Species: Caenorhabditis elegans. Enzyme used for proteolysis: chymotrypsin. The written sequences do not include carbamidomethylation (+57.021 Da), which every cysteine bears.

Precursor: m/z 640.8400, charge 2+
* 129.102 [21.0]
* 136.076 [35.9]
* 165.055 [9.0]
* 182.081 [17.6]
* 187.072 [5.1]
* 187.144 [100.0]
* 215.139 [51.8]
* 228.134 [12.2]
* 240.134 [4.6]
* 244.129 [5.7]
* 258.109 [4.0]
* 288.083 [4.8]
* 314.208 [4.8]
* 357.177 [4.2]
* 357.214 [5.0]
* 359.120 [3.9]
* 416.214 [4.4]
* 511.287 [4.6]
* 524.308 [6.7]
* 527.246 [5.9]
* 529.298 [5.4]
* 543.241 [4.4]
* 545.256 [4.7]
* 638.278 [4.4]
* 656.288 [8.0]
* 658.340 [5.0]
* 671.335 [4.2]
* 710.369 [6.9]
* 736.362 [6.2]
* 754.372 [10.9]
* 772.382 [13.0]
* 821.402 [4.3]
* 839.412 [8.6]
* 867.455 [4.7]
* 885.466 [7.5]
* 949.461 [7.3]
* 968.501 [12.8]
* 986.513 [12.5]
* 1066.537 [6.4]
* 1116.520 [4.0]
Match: TIVQEGEKTIY
Chance of being right: 99%
Cleavages seen: 8 of 10
Order taken from the database: T1-I2, G6-E7
Interpreted peaks:
* 129.102 [21.0] (?)
* 136.076 [35.9] (immonium Y)
* 165.055 [9.0] (?)
* 182.081 [17.6] (y1)
* 187.072 [5.1] (int. EG)
* 187.144 [100.0] (a2)
* 215.139 [51.8] (b2)
* 228.134 [12.2] (int. VQ)
* 240.134 [4.6] (?)
* 244.129 [5.7] (?)
* 258.109 [4.0] (int. QE)
* 288.083 [4.8] (?)
* 314.208 [4.8] (b3)
* 357.177 [4.2] (int. VQE)
* 357.214 [5.0] (?)
* 359.120 [3.9] (?)
* 416.214 [4.4] (int. GEKT)
* 511.287 [4.6] (?)
* 524.308 [6.7] (y4)
* 527.246 [5.9] (?)
* 529.298 [5.4] (?)
* 543.241 [4.4] (?)
* 545.256 [4.7] (?)
* 638.278 [4.4] (?)
* 656.288 [8.0] (?)
* 658.340 [5.0] (?)
* 671.335 [4.2] (?)
* 710.369 [6.9] (y6)
* 736.362 [6.2] (?)
* 754.372 [10.9] (?)
* 772.382 [13.0] (?)
* 821.402 [4.3] (y7-18)
* 839.412 [8.6] (y7)
* 867.455 [4.7] (b8-18)
* 885.466 [7.5] (b8)
* 949.461 [7.3] (y8-18)
* 968.501 [12.8] (b9-18)
* 986.513 [12.5] (b9)
* 1066.537 [6.4] (y9)
* 1116.520 [4.0] (?)